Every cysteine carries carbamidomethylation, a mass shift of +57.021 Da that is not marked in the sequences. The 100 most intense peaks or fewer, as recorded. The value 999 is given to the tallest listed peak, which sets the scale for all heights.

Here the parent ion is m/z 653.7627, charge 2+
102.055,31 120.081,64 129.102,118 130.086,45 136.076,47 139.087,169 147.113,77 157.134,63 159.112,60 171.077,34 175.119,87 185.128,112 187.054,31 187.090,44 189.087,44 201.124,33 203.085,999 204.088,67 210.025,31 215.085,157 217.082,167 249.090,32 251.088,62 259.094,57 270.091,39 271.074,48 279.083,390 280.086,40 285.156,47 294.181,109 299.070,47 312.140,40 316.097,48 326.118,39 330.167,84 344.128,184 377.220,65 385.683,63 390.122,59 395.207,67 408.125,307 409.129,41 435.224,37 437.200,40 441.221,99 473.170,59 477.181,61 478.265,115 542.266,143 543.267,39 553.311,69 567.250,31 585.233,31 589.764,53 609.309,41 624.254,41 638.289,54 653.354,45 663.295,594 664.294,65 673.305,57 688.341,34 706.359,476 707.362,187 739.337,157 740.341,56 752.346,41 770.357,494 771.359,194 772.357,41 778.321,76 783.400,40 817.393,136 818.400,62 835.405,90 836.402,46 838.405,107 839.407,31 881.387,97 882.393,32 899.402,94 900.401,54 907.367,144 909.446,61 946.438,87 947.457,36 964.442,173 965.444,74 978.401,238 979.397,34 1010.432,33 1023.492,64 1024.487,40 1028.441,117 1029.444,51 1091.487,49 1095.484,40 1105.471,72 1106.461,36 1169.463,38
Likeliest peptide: MM[Oxidation]EEPMTM[Oxidation]FK (55%); or M[Oxidation]MEEPMTM[Oxidation]FK (45%)
Neutral mass: 1305.511 Da
Fragment matches for the leading candidate:
| m/z | ion |
|---|---|
| 102.055 | imm(E) |
| 120.081 | imm(F) |
| 129.102 | y1-H2O+ |
| 130.086 | y1-NH3+ |
| 147.113 | y1+ |
| 215.085 | b2-CH4SO+ |
| 251.088 | a2+ |
| 279.083 | b2+ |
| 280.086 | b2+ isotope |
| 294.181 | y2+ |
| 344.128 | b3-CH4SO+ |
| 377.220 | y3-CH4SO+ |
| 385.683 | y6++ |
| 408.125 | b3+ |
| 409.129 | b3+ isotope |
| 441.221 | y3+ |
| 473.170 | b4-CH4SO+ |
| 477.181 | int. PMTM[Oxidation] |
| 478.265 | y4-CH4SO+ |
| 542.266 | y4+ |
| 543.267 | y4+ isotope |
| 609.309 | y5-CH4SO+ |
| 624.254 | int. PMTM[Oxidation]F |
| 673.305 | y5+ |
| 706.359 | y6-CH4SO+ |
| 707.362 | y6-CH4SO+ isotope |
| 752.346 | y6-H2O+ |
| 770.357 | y6+ |
| 771.359 | y6+ isotope |
| 772.357 | y6+ 2nd isotope |
| 835.405 | y7-CH4SO+ |
| 836.402 | y7-CH4SO+ isotope |
| 881.387 | y7-H2O+ |
| 882.393 | y7-H2O+ isotope |
| 899.402 | y7+ |
| 900.401 | y7+ isotope |
| 964.442 | y8-CH4SO+ |
| 965.444 | y8-CH4SO+ isotope |
| 1010.432 | y8-H2O+ |
| 1028.441 | y8+ |
| 1029.444 | y8+ isotope |

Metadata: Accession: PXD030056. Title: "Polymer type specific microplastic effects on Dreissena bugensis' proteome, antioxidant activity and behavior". The biological material was derived from Dreissena rostriformis bugensis. The sample: material: digestive gland. Cleaved with trypsin. Recorded on Q Exactive HF-X.